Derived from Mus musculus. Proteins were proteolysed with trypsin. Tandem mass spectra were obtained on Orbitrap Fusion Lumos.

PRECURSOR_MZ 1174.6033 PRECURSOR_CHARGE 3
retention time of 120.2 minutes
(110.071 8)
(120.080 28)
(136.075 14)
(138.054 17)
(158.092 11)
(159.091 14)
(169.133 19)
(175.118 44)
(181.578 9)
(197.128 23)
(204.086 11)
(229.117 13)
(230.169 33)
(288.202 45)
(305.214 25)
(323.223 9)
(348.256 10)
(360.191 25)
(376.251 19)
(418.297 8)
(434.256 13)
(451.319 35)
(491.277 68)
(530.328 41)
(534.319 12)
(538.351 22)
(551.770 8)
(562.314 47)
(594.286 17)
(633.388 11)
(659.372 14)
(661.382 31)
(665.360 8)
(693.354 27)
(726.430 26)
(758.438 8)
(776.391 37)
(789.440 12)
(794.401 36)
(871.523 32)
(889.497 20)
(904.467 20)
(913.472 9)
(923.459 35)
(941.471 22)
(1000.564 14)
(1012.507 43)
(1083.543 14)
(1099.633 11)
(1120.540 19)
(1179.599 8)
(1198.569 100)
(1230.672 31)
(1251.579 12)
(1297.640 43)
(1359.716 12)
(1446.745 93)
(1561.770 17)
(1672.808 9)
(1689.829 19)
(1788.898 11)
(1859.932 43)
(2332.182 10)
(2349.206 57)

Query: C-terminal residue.
Residue: lysine (K).

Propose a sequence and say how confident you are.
{"[TMTpro]-EC[Carbamidomethyl]VTFAADVPVYIAGQQAFFNYSTSK[TMTpro]": "confident, 99%"}

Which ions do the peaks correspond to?
F immonium at 120.08; Y immonium at 136.08; tag ion at 305.21; internal PVY at 360.19; b1 at 434.26; y1 at 451.32; y2 at 538.35; b2 at 594.29; a3 at 665.36; b3 at 693.35; y4 at 726.43; b4-H2O at 776.39; b4 at 794.40; y5 at 889.50; a5 at 913.47; b5-H2O at 923.46; b5 at 941.47; b6 at 1012.51; b7 at 1083.54; b8 at 1198.57; b9 at 1297.64